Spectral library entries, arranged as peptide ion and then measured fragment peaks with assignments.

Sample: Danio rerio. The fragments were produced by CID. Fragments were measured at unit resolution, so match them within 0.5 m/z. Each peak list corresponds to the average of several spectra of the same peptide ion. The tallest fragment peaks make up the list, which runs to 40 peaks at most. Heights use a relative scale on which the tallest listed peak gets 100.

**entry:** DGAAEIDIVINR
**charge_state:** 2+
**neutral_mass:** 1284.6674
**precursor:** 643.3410
244.0; 17 (b3+)
272.0; 16 (y2-NH3+)
289.0; 27 (y2+)
315.0; 20 (b4+)
402.2; 100 (y3+)
444.2; 19 (b5+)
466.2; 19
501.4; 77 (y4+)
557.2; 38 (b6+)
574.4; 16
614.4; 20 (y5+)
631.2; 59
634.8; 69
662.2; 18
672.2; 24 (b7+)
729.4; 95 (y6+)
767.4; 13 (b8-H2O+)
785.4; 37 (b8+)
793.4; 17
838.4; 15
842.4; 65 (y7+)
866.2; 14 (b9-H2O+)
884.4; 66 (b9+)
971.4; 50 (y8+)
997.6; 22 (b10+)
1042.6; 26 (y9+)
END
How sure: 99%

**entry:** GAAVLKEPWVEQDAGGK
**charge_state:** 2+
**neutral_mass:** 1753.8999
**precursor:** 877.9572
332.0; 12
384.2; 9 (a5+)
412.2; 15 (b5+)
447.2; 9 (y5+)
470.4; 9
651.4; 24 (b7-H2O+)
652.0; 13
669.4; 29 (b7+)
670.4; 9 (b7+ isotope)
672.2; 10
704.4; 17 (y7+)
705.4; 8 (y7+ isotope)
728.6; 11
729.0; 10 (y13++)
803.4; 9 (y8+)
804.4; 11
814.2; 11 (y15++)
843.2; 15
843.8; 14
869.0; 19 (precursor-H2O++)
870.0; 9
870.6; 8
960.4; 8
989.4; 9 (y9+)
1052.4; 8
1086.6; 100 (y10+)
1087.6; 64 (y10+ isotope)
1088.6; 27
1180.4; 8
1197.6; 22 (y11-H2O+)
1198.6; 18
1199.4; 8
1215.6; 36 (y11+)
1216.6; 16 (y11+ isotope)
1343.6; 11 (y12+)
1344.6; 8 (y12+ isotope)
1423.8; 10 (b13+)
1424.4; 8
1456.8; 10 (y13+)
1457.8; 8 (y13+ isotope)
END
How sure: 99%

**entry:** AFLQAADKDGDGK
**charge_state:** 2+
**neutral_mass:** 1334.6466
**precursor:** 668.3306
203.6; 28
204.2; 34 (y2+)
219.2; 25 (b2+)
242.0; 24
358.2; 24 (y4-H2O+)
376.2; 51 (y4+)
491.2; 37 (y5+)
493.8; 24 (y10-H2O++)
494.2; 44
531.2; 34 (b5+)
542.2; 27
550.2; 26
558.8; 37
559.4; 35 (y11++)
559.8; 35
601.4; 52
602.4; 29
618.6; 66
619.4; 100 (y6+)
620.2; 36
632.8; 27 (y12++)
648.8; 48
649.2; 26
657.2; 25
658.4; 24
659.4; 87 (precursor-H2O++)
659.8; 51
660.2; 30
673.4; 24
700.4; 23 (b7-NH3+)
717.4; 41 (b7+)
734.4; 33 (y7+)
805.4; 45 (y8+)
876.4; 60 (y9+)
877.4; 25 (y9+ isotope)
960.6; 67 (b9+)
961.4; 32 (b9+ isotope)
1132.6; 94 (b11+)
1133.6; 57 (b11+ isotope)
1134.6; 26
END
How sure: 99%